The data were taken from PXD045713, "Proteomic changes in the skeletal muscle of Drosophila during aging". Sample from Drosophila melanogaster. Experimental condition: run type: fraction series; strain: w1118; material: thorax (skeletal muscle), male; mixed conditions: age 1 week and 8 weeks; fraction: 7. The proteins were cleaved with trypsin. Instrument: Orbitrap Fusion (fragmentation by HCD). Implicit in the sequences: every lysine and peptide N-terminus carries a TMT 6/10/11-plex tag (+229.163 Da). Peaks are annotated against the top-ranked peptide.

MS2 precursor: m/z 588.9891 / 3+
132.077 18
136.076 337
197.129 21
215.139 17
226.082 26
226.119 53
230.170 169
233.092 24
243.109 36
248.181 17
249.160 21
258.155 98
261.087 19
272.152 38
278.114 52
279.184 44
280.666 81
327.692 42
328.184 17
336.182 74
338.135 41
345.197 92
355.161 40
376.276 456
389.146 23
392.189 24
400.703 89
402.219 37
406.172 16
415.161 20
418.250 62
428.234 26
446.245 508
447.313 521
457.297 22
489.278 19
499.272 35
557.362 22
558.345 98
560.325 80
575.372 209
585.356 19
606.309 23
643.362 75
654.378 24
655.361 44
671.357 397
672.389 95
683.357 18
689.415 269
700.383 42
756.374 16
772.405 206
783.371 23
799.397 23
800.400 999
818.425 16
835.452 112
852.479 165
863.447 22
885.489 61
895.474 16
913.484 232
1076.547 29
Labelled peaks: 136.076 [imm. Y], 226.119 [internal PQ], 230.170 [cleaved tag], 243.109 [internal NQ], 278.114 [internal YN], 345.197 [b1], 355.161 [internal PQE], 376.276 [y1], 406.172 [internal YNQ], 418.250 [a2], 428.234 [b2-18], 446.245 [b2], 447.313 [y2], 557.362 [y3-18], 558.345 [y3-17], 575.372 [y3], 643.362 [a4], 671.357 [b4], 672.389 [y4-17], 689.415 [y4], 772.405 [a5], 783.371 [b5-17], 800.400 [b5], 835.452 [y5-17], 852.479 [y5], 885.489 [a6], 895.474 [b6-18], 913.484 [b6], 1076.547 [b7]
Likeliest peptide: DTPQEIYNQAK, probability 99%
PTMs: only the fixed ones
Theoretical neutral mass: 1763.9460 Da
Backbone bonds with an ion: 9 of 10
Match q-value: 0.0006
Protein: Lipid storage droplets surface-binding protein 2 (Lsd-2, Q9VXY7)
Protein positions: 122-132
Taxon: Drosophila melanogaster
Stretches of unproven order: P3-Q4